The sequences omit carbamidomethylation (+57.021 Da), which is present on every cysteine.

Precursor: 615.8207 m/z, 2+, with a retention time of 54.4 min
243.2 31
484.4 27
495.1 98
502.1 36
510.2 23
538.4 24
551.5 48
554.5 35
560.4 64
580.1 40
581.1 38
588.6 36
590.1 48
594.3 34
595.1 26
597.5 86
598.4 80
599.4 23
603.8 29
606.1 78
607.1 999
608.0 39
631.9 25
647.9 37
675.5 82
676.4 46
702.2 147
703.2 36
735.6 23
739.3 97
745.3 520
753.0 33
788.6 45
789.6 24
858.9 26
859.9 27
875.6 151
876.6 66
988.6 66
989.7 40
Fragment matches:
243.2: b_2
495.1: y_8(2+)
538.4: b_5-H2O
551.5: y_9(2+)
560.4: y_4
607.1: precursor-H2O(2+)
675.5: y_5
676.4: y_5 M+1
788.6: y_6
789.6: y_6 M+1
875.6: y_7
876.6: y_7 M+1
988.6: y_8
989.7: y_8 M+1
Sequences that fit:
1. ELLSLDFHEK, confident
Calculated monoisotopic mass: 1229.6292 Da | Precursor error: -1.9 ppm | Explained intensity: 52% | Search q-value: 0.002 | Observed mass: 1229.627 Da

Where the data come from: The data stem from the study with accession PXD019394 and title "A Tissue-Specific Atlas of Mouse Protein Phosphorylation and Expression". The sample is from Mus musculus. Sample conditions: run type: fraction series; material: brain; extract: whole proteome, in-gel tryptic digest; fraction: 7. Proteolysis: trypsin. Note that the data were acquired on LTQ Orbitrap with CID fragmentation. Fragment m/z values are accurate only to about 0.5.